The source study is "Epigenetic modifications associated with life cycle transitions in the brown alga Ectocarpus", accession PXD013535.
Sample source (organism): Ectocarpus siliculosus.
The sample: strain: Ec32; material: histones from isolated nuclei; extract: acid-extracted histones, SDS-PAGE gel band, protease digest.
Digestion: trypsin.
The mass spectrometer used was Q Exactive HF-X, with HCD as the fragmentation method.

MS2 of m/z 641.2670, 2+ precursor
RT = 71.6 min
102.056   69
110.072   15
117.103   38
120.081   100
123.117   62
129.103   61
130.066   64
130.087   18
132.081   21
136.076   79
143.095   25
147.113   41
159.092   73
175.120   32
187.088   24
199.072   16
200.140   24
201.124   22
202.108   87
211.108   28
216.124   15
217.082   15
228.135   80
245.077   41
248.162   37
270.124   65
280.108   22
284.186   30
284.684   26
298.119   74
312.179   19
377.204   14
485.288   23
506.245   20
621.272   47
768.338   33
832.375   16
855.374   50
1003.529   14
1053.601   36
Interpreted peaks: 147.11 (y1), 248.16 (y2), 377.20 (y3), 506.25 (y4), 621.27 (y5), 768.34 (y6), 855.37 (y7), 298.12 (b2), 129.10 (y1-18), 130.09 (y1-17), 280.11 (b2-18), 270.12 (a2), 102.06 (imm E), 120.08 (imm F), 159.09 (imm W)
Assignment: [Gln->pyro-Glu]-QWESFDEETK
Reliability: secure, 99%
Modified residues: cyclisation to pyroglutamate on the N-terminus; Elemental formula: C57H76N12O22; Backbone bonds with an ion: 8 of 9; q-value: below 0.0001; Stretches of unproven order: Q1-W2